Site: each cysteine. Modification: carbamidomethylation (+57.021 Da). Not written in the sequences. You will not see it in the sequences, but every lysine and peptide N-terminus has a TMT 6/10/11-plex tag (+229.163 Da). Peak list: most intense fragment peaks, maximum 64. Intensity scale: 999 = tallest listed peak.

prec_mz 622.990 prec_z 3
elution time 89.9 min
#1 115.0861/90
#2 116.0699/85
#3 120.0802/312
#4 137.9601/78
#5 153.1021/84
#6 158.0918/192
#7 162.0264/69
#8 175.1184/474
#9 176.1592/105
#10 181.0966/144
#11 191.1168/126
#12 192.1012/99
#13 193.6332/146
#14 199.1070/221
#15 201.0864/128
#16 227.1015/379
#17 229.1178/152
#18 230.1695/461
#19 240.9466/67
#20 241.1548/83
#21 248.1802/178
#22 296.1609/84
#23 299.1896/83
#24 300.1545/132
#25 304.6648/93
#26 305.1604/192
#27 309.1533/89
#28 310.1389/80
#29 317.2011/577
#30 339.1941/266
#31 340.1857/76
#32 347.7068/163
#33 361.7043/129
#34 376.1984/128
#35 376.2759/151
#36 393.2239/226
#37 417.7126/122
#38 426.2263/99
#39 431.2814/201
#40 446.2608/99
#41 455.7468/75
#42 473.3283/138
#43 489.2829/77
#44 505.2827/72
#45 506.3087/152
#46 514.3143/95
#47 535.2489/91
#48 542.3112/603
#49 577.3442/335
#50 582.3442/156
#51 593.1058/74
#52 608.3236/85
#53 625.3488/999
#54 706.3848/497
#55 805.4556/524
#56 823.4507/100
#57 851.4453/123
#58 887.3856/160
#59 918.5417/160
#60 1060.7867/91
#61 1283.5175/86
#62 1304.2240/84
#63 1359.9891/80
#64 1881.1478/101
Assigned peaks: y_1 at 175.1184; y_3 at 393.2239; y_4 at 506.3087; y_5 at 577.3442; y_6 at 706.3848; y_7 at 805.4556; y_8 at 918.5417; b_1 at 317.2011; b_3 at 542.3112; y_1-NH3 at 158.0918; y_2-NH3 at 305.1604; y_3-NH3 at 376.1984; y_4-NH3 at 489.2829; b_4-H3PO4 at 625.3488; b_6-H3PO4 at 851.4453; a_3 at 514.3143; internal PE-CO at 199.1070; internal EA at 201.0864; internal PE at 227.1015; internal VE at 229.1178; internal VEA at 300.1545; internal PEL at 340.1857; imm. F at 120.0802; intact tag at 230.1695
Sequence: SPQT(ph)PELVEALAFR - very high
Modified residues: phosphorylation on T4 | Molecular formula: C78[13C]4H133N19[15N]O27P | Calculated mass: 1865.9491 Da | Explained intensity: 62% | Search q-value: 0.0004 | Protein match: Constitutive coactivator of PPAR-gamma-like protein 1 (FAM120A, Q9NZB2) | Position in protein: 652-665 | Stretches of unproven order: P2-Q3, T4-E6, A12-F13

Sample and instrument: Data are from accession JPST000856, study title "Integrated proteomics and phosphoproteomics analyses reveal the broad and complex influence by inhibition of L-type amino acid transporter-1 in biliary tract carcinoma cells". Organism(s): Homo sapiens. Experimental condition: strain: KKU-213; material: biliary tract cancer cells; extract: IMAC phosphopeptide enrichment. The proteins underwent trypsin digestion. Spectrometer: Q Exactive.